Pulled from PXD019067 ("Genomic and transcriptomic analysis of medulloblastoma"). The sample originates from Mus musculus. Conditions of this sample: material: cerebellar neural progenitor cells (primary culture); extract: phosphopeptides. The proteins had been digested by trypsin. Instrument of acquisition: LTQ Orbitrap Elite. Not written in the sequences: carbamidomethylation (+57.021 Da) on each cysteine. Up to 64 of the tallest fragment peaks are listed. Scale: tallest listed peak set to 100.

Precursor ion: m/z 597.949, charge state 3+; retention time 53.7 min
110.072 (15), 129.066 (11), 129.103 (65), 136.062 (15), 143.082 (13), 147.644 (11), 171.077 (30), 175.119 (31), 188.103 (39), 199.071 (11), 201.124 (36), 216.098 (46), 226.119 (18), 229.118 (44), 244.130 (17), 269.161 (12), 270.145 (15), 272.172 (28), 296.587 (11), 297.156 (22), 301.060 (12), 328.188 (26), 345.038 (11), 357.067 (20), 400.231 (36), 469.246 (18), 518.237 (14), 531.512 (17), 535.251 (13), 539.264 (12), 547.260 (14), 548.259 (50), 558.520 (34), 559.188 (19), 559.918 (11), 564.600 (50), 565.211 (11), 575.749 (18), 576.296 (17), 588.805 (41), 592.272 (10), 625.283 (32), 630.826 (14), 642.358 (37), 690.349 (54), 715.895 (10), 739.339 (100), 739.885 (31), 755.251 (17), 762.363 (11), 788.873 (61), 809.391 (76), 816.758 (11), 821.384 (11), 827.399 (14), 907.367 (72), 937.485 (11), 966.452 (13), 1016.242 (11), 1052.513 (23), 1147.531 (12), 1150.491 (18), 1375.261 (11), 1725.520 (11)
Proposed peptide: NTVDIVDKPENS(ph)PQR
ID confidence: 99%
Other contenders: n/a
Formula: C71H119N22O30P; Intensity explained: 54%; Bond coverage: 8 of 14; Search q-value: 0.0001; Organism: Mus musculus; Residues whose order the peaks leave open: N1-T2, D4-I5, P9-S12, P13-Q14
Assigned peaks:
- 175.119: y1
- 400.231: y3
- 907.367: y7
- 518.237: y8^2
- 1150.491: y9
- 575.749: y9^2
- 625.283: y10^2
- 739.339: y12^2
- 788.873: y13^2
- 216.098: b2
- 809.391: y7-H3PO4
- 937.485: y8-H3PO4
- 1052.513: y9-H3PO4
- 576.296: y10-H3PO4^2
- 690.349: y12-H3PO4^2
- 739.885: y13-H3PO4^2
- 199.071: b2-NH3
- 297.156: b3-H2O
- 188.103: a2
- 592.272: precursor-NH3^3
- 201.124: int TV
- 226.119: int PQ
- 229.118: int DI
- 244.130: int DK
- 328.188: int VDI